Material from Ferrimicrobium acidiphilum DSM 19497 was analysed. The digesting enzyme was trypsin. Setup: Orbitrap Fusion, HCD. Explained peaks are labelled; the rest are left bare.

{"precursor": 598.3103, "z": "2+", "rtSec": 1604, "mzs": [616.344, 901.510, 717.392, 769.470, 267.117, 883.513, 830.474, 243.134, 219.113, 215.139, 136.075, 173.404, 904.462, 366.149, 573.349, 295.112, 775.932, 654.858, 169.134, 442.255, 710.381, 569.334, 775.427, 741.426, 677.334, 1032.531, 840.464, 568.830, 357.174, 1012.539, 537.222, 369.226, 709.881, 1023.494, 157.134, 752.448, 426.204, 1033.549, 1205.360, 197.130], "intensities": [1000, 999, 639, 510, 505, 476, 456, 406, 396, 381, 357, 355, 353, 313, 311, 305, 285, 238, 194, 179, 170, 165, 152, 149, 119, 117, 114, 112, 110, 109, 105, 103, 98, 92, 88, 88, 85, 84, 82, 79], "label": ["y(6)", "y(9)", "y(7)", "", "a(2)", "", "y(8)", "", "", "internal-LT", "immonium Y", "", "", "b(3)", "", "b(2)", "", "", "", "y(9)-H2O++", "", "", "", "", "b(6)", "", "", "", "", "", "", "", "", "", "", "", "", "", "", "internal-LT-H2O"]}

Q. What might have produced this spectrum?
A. YMALTPGTSVR
P(correct): 99%

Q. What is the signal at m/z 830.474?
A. The signal at m/z 830.474 is annotated y(8): the last 8 residues (LTPGTSVR), charge 1+.

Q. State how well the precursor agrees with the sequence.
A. We calculate m/z 598.3106, so the error is -0.5 ppm.

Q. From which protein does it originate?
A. 3-isopropylmalate dehydratase large subunit (leuC, A0A0D8FWY7), residues 328 to 338.

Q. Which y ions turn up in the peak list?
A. y6, y7, y8 and y9.